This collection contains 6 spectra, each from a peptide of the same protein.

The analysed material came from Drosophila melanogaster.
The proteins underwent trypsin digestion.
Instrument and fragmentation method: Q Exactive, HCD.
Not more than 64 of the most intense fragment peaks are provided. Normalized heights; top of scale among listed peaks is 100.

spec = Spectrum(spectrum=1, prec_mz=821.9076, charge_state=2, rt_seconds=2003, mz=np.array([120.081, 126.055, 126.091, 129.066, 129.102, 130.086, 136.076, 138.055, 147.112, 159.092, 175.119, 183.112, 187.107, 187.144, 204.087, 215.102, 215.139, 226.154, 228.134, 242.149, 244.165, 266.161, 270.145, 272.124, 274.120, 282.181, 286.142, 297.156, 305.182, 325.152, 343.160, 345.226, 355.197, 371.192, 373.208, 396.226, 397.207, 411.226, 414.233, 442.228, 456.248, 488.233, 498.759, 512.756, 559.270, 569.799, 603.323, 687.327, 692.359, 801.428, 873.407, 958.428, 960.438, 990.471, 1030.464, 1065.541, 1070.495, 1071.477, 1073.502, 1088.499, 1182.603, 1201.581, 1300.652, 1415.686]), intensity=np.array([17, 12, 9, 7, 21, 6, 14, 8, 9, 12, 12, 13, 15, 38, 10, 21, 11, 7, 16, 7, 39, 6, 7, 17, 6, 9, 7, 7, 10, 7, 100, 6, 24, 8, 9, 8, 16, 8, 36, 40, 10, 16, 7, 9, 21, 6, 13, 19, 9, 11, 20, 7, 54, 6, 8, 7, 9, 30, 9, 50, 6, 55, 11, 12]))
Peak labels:
y1 +K 147.112
y2 +P 244.165
y3 +E 373.208
y4 +D 488.233
y5 +A 559.270
y6 +Q 687.327
y7 +W 873.407
y8 +S 960.438
y9 +Q 1088.499
y10 +I 1201.581
y11 +V 1300.652
y12 +D 1415.686
b2 +AG 129.066
b3 +V 228.134
b4 +D 343.160
b5 +V 442.228
y1-H2O 129.102
y1-NH3 130.086
y2-H2O 226.154
y3-H2O 355.197
y9-H2O 1070.495
y9-NH3 1071.477
b4-H2O 325.152
a5 414.233
internal VD-CO 187.107
internal VD 215.102
internal IQ 242.149
internal GVD 272.124
internal SW 274.120
internal GVDV 371.192
imm(W) 159.092
First choice: AGVDVIQSWQADEPK, 0.99

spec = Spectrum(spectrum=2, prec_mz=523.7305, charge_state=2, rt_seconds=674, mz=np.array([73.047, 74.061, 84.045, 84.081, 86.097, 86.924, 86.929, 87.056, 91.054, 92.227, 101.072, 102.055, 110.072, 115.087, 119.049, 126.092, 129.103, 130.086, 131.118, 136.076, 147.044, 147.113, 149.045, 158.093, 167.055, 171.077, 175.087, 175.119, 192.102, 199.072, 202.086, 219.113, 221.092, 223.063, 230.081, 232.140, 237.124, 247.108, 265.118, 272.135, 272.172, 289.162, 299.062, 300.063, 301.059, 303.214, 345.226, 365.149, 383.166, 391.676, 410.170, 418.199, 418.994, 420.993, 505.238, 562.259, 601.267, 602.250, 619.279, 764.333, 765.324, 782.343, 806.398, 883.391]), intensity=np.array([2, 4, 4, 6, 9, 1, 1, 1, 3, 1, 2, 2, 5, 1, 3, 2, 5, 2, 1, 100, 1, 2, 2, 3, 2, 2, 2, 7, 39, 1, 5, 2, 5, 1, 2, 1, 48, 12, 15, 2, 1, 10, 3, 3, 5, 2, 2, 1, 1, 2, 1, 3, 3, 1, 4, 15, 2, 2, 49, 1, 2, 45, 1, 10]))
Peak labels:
y1 +R 175.119
y2 +G 232.140
y3 +G 289.162
y5 +SE 505.238
y6 +G 562.259
y7 +G 619.279
y8 +Y 782.343
y8^2 391.676
y9 +T 883.391
b2 +YT 265.118
y1-NH3 158.093
y3-NH3 272.135
y7-H2O 601.267
y7-NH3 602.250
y8-H2O 764.333
y8-NH3 765.324
y8-NH3^2 383.166
b2-H2O 247.108
b3-H2O 410.170
a2 237.124
internal YG 221.092
internal YGGS 365.149
imm(T) 74.061
imm(E-H2O) 84.045
imm(E) 102.055
imm(Y) 136.076
First choice: YTYGGSEGGR, 0.99

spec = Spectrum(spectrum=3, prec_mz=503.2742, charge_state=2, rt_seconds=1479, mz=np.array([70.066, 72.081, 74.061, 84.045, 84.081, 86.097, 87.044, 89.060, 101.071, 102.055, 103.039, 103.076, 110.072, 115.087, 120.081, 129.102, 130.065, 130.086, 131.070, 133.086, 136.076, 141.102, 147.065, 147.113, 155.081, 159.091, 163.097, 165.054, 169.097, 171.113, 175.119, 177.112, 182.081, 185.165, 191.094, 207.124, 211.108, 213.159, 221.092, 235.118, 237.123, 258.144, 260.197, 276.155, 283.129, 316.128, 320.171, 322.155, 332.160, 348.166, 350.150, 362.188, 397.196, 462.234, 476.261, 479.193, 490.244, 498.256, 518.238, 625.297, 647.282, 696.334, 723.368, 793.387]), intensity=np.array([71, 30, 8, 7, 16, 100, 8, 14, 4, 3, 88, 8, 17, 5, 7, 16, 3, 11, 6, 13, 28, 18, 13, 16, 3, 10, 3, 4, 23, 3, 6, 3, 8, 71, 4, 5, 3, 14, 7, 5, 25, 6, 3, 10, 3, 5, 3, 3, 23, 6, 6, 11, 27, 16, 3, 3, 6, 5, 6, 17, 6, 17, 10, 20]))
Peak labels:
y1 +K 147.113
y2 +E 276.155
y3 +W 462.234
y4 +Y 625.297
y5 +A 696.334
y6 +P 793.387
y6^2 397.196
b2 +IV 213.159
y1-H2O 129.102
y1-NH3 130.086
y2-H2O 258.144
a2 185.165
internal PA-CO 141.102
internal PA 169.097
internal WE 316.128
internal YW-CO 322.155
internal PAY 332.160
internal YW 350.150
internal YWE 479.193
internal PAYW 518.238
internal PAYWE 647.282
imm(P) 70.066
imm(V) 72.081
imm(E-H2O) 84.045
imm(K-NH3) 84.081
imm(L/I) 86.097
imm(E) 102.055
imm(Y) 136.076
imm(W) 159.091
First choice: IVPAYWEK, 0.99

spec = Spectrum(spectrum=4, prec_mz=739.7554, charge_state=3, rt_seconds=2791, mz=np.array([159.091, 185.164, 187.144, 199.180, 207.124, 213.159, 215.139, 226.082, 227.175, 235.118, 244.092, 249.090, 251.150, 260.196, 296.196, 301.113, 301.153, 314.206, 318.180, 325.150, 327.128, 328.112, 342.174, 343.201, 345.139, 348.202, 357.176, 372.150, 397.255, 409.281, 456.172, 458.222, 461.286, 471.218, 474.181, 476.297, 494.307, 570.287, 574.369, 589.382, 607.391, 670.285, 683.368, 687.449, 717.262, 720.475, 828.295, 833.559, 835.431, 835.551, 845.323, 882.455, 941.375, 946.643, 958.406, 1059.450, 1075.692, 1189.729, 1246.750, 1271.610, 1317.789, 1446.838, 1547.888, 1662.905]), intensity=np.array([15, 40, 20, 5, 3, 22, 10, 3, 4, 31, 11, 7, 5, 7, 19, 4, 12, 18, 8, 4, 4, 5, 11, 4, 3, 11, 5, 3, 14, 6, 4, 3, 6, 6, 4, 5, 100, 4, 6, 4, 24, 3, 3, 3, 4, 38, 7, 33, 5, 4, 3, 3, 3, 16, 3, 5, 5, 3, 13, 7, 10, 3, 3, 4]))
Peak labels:
y2 +LK 260.196
y3 +H 397.255
y4 +P 494.307
y5 +L 607.391
y6 +L 720.475
y7 +I 833.559
y8 +L 946.643
y9 +E 1075.692
y10 +N 1189.729
y11 +G 1246.750
y12 +A 1317.789
y13 +E 1446.838
y14 +T 1547.888
y15 +D 1662.905
b2 +VI 213.159
b3 +T 314.206
b12 1271.610
y4-H2O 476.297
b3-H2O 296.196
b4-H2O 409.281
b8-H2O 882.455
a2 185.164
internal IT-CO 187.144
internal LI-CO 199.180
internal PH-CO 207.124
internal IT 215.139
internal LI 227.175
internal PH 235.118
internal QD 244.092
internal HL 251.150
internal GNE 301.113
internal QDT-H2O 327.128
internal QDT 345.139
internal LPH 348.202
internal IQD 357.176
internal EAGN 372.150
internal TIQD 458.222
internal LLPH 461.286
internal QDTE 474.181
First choice: VITIQDTEAGNELILLPHLK, 0.99

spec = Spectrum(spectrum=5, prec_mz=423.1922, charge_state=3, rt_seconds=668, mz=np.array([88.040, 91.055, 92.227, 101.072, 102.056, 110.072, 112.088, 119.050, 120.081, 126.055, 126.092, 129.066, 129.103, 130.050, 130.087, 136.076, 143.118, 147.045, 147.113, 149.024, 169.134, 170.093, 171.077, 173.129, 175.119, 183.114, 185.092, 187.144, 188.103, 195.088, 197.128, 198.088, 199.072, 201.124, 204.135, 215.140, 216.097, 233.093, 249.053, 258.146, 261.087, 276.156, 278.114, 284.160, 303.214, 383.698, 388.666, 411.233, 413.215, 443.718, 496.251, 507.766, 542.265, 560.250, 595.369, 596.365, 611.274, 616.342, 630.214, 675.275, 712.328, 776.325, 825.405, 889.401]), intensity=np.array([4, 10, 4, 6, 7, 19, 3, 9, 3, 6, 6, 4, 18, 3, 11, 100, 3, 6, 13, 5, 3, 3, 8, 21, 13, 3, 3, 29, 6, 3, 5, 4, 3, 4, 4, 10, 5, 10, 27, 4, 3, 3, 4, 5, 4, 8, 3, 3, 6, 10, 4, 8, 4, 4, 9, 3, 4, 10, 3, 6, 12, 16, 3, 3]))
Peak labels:
y1 +K 147.113
y2 +E 276.156
y3 +H 413.215
y4 +M[Oxidation] 560.250
y5 +D 675.275
y6 +T 776.325
y6^2 388.666
y7 +L 889.401
b2 +YN 278.114
y1-H2O 129.103
y1-NH3 130.087
y2-H2O 258.146
y4-CH4SO 496.251
y5-CH4SO 611.274
y6-CH4SO 712.328
y7-CH4SO 825.405
b2-NH3 261.087
imm(D) 88.040
imm(E) 102.056
imm(H) 110.072
imm(Y) 136.076
First choice: YNTLTDM[Oxidation]HEK, 0.99

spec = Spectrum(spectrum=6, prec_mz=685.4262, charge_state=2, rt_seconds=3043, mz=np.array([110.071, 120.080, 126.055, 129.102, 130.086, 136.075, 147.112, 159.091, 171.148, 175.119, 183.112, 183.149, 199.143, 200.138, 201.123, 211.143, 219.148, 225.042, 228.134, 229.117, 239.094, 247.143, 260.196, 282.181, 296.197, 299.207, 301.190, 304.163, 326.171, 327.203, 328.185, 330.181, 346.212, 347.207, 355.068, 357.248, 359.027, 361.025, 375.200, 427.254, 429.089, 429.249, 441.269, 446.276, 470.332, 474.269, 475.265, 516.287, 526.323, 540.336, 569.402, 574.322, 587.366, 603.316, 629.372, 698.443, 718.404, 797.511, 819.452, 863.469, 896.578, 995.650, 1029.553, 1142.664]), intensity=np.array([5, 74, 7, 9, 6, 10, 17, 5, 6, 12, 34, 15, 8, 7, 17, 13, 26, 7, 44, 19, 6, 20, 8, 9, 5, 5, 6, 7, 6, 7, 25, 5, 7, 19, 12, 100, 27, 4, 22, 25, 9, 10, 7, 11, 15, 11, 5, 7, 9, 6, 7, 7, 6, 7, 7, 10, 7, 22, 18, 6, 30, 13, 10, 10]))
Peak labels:
y1 +K 147.112
y2 +L 260.196
y3 +P 357.248
y4 +I 470.332
y5 +V 569.402
y6 +E 698.443
y7 +V 797.511
y8 +V 896.578
y9 +V 995.650
b3 +AGV 228.134
b4 +F 375.200
b5 +V 474.269
y1-H2O 129.102
y1-NH3 130.086
a3 200.138
a4 347.207
a5 446.276
internal VV-CO 171.148
internal IP-CO 183.149
internal VV 199.143
internal VE-CO 201.123
internal IP 211.143
internal VF-CO 219.148
internal VE 229.117
internal VF 247.143
internal GVF 304.163
internal VVE 328.185
internal VFV 346.212
internal VVVE 427.254
internal VEVI 441.269
imm(F) 120.080
First choice: AGVFVVVEVIPLK, 0.99

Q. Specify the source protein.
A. Hemolectin (Hml, Q9U5D0).